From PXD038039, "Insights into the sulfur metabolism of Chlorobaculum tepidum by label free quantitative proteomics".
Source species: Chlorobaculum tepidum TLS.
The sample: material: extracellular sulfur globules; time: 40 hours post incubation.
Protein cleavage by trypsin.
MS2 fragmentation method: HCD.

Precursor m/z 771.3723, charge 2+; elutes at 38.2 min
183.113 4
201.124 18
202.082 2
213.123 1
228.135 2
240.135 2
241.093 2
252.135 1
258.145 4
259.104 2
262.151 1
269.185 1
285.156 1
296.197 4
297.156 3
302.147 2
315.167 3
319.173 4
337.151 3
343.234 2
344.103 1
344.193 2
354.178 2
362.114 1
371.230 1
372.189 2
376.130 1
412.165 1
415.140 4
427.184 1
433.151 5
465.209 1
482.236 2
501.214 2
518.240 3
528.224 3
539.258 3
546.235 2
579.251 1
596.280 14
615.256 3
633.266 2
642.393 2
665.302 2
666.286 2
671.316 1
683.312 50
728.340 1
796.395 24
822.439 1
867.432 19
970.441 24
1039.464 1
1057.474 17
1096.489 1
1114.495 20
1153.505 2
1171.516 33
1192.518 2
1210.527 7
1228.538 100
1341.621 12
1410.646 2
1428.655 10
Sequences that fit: {"ISLDQYNNM[Dioxidation]AGKR": "outside chance, 35%", "another sequence or form": "favoured, 65%"}
Peaks accounted for: b(2)-H2O (183.113); b(2) (201.124); b(3)-H2O (296.197); y(11)(2+) (671.316); y(9)-NH3 (1096.489); y(10)-H2O (1210.527); y(10) (1228.538); y(11) (1341.621); y(12)-H2O (1410.646); y(12) (1428.655)